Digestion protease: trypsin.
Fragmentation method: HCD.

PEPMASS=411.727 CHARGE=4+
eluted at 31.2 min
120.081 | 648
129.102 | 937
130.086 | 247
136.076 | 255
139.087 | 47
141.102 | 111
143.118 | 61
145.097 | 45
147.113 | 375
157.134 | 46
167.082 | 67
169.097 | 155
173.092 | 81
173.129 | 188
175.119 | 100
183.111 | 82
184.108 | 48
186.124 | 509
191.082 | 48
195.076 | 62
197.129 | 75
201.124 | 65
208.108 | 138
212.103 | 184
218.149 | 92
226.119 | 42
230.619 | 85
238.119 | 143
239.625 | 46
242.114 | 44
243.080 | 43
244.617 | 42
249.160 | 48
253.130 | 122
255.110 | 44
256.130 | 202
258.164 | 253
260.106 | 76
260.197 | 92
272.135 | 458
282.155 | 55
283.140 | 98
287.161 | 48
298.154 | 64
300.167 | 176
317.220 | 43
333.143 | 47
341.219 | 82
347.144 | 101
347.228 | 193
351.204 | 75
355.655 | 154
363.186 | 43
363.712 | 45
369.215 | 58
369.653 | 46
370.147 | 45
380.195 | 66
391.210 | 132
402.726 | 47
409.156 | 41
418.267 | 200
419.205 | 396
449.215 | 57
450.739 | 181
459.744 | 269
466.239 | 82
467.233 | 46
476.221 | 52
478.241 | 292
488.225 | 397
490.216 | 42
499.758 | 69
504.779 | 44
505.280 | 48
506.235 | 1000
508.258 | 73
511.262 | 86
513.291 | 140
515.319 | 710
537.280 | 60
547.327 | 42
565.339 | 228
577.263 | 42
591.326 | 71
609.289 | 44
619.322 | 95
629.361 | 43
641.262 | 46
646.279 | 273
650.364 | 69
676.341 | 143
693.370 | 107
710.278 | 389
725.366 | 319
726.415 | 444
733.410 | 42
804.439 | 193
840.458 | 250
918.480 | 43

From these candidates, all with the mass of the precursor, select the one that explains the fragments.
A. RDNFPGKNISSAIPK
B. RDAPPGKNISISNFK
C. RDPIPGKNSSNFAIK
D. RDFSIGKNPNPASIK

RDFSIGKNPNPASIK, choice D. The b and y ions that match come to 4 for A, 3 for B, 4 for C and 20 for D.

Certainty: 99%
Assignments: 147.113 y1, 260.197 y2, 347.228 y3, 418.267 y4, 515.319 y5, 258.164 y5^2+, 629.361 y6, 726.415 y7, 363.712 y7^2+, 840.458 y8, 513.291 y10^2+, 272.135 b2, 419.205 b3, 506.235 b4, 619.322 b5, 676.341 b6, 804.439 b7, 402.726 b7^2+, 918.480 b8, 459.744 b8^2+, 129.102 y1-H2O, 130.086 y1-NH3, 201.124 y4-NH3^2+, 249.160 y5-H2O^2+, 504.779 y10-NH3^2+, 255.110 b2-NH3, 488.225 b4-H2O, 244.617 b4-H2O^2+, 450.739 b8-H2O^2+, 499.758 b9-NH3^2+, 391.210 a3, 478.241 a4, 591.326 a5, 141.102 PA-CO internal, 169.097 PA internal, 184.108 NP-CO internal, 186.124 GK internal, 212.103 NP internal, 238.119 PAS-H2O internal, 256.130 PAS internal, 283.140 NPA internal, 300.167 GKN internal, 369.215 PASI internal, 380.195 PNPA internal, 120.081 imm. F, 505.280 y10-NH3^2+ iso1